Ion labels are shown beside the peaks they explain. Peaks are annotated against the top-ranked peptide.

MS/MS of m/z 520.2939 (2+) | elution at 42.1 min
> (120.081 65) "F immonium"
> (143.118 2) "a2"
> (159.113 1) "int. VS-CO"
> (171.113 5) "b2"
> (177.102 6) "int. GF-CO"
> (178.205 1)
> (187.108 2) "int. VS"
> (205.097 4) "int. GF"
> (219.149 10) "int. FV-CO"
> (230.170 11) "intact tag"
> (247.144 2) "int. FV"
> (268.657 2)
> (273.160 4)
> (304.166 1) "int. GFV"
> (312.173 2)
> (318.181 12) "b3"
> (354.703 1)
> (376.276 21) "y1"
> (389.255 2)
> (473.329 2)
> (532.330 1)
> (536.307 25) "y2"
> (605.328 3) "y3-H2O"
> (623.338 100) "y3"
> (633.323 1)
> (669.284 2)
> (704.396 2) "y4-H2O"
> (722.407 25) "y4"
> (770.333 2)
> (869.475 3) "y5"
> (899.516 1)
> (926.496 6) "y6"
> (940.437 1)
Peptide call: LGFVSC[Carbamidomethyl]K[TMT6plex]
How sure: 99%
Modified residues: carbamidomethylation on C6 and a TMT 6/10/11-plex tag on K7
Calculated monoisotopic mass: 1038.5735 Da
Explained intensity: 93%
Bonds covered: 6 of 6
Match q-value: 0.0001
From protein: Tyrosine--tRNA ligase, cytoplasmic (Yars1, Q91WQ3)
Protein positions: 514-520
Species: Mus musculus
Observed mass: 1038.573 Da

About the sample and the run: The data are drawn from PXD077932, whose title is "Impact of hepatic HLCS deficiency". The origin of the sample is Mus musculus. Experimental condition: run type: fraction series; material: liver; genotype: Hlcs floxed; time: 24 h fasted; tmt mix: eGFP-injected control and iCre-injected Hlcs liver knockout; fraction: 4. The protease used was trypsin. Instrument: Orbitrap Fusion Lumos; fragmentation: HCD.